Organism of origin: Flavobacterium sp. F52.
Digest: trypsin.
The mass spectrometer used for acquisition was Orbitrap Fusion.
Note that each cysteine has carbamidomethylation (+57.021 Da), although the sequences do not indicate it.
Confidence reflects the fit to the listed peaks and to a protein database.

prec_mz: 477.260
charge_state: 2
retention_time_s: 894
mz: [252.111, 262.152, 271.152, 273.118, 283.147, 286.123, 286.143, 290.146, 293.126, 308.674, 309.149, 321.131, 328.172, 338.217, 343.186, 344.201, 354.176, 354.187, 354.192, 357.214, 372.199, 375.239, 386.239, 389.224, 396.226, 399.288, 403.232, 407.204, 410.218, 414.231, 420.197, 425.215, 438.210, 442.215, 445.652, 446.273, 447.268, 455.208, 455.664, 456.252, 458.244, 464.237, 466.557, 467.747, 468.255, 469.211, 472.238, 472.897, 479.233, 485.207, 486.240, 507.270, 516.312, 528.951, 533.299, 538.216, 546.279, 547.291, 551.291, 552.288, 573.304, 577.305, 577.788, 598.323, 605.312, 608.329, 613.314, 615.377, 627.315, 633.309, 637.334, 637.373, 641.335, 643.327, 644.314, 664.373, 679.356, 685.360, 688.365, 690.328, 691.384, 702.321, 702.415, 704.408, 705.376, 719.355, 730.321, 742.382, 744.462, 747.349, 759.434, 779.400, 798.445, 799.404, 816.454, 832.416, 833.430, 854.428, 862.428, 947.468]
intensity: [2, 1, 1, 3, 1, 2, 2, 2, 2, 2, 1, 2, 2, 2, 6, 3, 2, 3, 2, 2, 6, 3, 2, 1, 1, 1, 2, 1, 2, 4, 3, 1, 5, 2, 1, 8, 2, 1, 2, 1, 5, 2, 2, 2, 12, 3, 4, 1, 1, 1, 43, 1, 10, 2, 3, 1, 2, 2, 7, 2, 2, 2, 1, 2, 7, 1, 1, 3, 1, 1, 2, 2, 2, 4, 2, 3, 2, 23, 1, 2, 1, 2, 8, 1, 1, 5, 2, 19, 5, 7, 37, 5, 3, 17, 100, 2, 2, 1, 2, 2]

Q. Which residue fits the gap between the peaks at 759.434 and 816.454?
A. Taking the difference yields 57.020, in agreement with glycine (G), residue mass 57.021.

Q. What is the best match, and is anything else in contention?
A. HGGSVLIDR
Confidence: very high, 99%
Other candidates: none

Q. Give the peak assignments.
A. b3 252.11, y2-NH3 273.12, y2 290.15, b4-H2O 321.13, GSVL internal 357.21, y3 403.23, b5-H2O 420.20, b5 438.21, precursor-H2O++ 468.26, y4 516.31, b6 551.29, y5 615.38, b7 664.37, y6 702.42, y7 759.43, b8 779.40, y8-H2O 798.45, y8 816.45

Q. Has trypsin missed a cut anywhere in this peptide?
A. Missed cleavages: none.

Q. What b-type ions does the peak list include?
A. b3, b5, b6, b7 and b8.